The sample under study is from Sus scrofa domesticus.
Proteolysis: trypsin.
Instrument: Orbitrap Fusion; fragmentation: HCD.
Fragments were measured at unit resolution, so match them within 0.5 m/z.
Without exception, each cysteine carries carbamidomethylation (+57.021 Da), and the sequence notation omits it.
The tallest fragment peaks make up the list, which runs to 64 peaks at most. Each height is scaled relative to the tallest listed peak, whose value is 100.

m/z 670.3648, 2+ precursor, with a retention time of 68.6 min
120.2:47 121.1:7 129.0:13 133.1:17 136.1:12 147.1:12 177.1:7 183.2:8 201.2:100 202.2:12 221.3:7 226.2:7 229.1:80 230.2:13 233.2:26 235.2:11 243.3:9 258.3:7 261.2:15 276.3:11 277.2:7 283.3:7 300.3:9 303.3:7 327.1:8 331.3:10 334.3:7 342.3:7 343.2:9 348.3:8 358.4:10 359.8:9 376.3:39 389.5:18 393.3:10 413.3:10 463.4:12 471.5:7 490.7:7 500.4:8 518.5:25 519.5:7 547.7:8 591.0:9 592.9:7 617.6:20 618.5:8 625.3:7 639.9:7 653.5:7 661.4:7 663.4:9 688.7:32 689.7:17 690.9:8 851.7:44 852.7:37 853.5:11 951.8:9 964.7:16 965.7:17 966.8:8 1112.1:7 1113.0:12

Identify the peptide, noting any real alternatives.
DLFLYAVELEK
Reliability: 99%

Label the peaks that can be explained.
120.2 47 immonium F
121.1 7 ?
129.0 13 ?
133.1 17 ?
136.1 12 immonium Y
147.1 12 y1
177.1 7 ?
183.2 8 ?
201.2 100 a2
202.2 12 ?
221.3 7 ?
226.2 7 ?
229.1 80 b2
230.2 13 ?
233.2 26 ?
235.2 11 ?
243.3 9 ?
258.3 7 y2-H2O
261.2 15 ?
276.3 11 y2
277.2 7 ?
283.3 7 ?
300.3 9 ?
303.3 7 ?
327.1 8 ?
331.3 10 ?
334.3 7 ?
342.3 7 ?
343.2 9 ?
348.3 8 a3
358.4 10 b3-H2O
359.8 9 ?
376.3 39 b3
389.5 18 y3
393.3 10 ?
413.3 10 ?
463.4 12 ?
471.5 7 b4-H2O
490.7 7 ?
500.4 8 y4-H2O
518.5 25 y4
519.5 7 y4 M+1
547.7 8 y9-H2O^2
591.0 9 ?
592.9 7 ?
617.6 20 y5
618.5 8 y5 M+1
625.3 7 ?
639.9 7 ?
653.5 7 ?
661.4 7 ?
663.4 9 ?
688.7 32 y6
689.7 17 y6 M+1
690.9 8 ?
851.7 44 y7
852.7 37 ?
853.5 11 ?
951.8 9 b8
964.7 16 y8
965.7 17 ?
966.8 8 ?
1112.1 7 ?
1113.0 12 ?

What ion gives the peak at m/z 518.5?
m/z: 518.5 | Ion: y4 | Description: the last 4 residues (ELEK), charge 1+

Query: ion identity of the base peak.
The identity of the m/z 201.2 peak is a2: the first 2 residues (DL), charge 1+, minus CO.

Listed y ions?
y1, y2, y3, y4, y5, y6, y7 and y8.

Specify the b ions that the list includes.
b2, b3 and b8.